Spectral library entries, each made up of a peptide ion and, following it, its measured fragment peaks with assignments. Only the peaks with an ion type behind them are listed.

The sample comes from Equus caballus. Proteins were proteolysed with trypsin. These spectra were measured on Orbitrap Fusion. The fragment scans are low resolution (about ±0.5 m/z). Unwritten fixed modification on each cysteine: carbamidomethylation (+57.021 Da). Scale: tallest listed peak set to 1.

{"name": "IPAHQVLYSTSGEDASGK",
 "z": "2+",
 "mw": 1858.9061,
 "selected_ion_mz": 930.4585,
 "mzs": [362.25,547.35,646.42,647.43,663.30,750.44,759.54,760.57,790.13,825.53,851.56,857.49,874.15,921.74,938.41,939.44,1101.53,1102.50,1110.73,1214.56,1215.61,1313.61,1314.65,1383.75,1424.69,1441.70,1442.75,1498.74,1499.79,1569.74],
 "intensities": [0.14,0.17,0.46,0.14,0.18,0.21,0.50,0.16,1.00,0.24,0.32,0.11,0.81,0.66,0.63,0.22,0.68,0.34,0.12,0.78,0.45,0.51,0.33,0.13,0.14,0.31,0.18,0.20,0.15,0.12],
 "label": ["y4","b5","b6","b6 isotope","y7","y8","b7","b7 isotope","y15++","y16++","y9","b17++","y17++","precursor-H2O++","y10","y10 isotope","y11","y11 isotope","b10","y12","y12 isotope","y13","y13 isotope","b13","y14-NH3","y14","y14 isotope","b14","b14 isotope","b15"]}
How sure: 0.99

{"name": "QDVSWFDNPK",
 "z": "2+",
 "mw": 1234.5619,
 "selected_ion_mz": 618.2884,
 "mzs": [244.20,358.22,473.28,588.24,598.29,599.38,609.17,746.24,893.47],
 "intensities": [0.11,0.12,0.08,0.13,0.11,0.66,1.00,0.09,0.12],
 "label": ["y2 or b2","y3","y4","a5","b5-H2O","b5-NH3","precursor-H2O++","b6-NH3","y7"]}
How sure: 0.99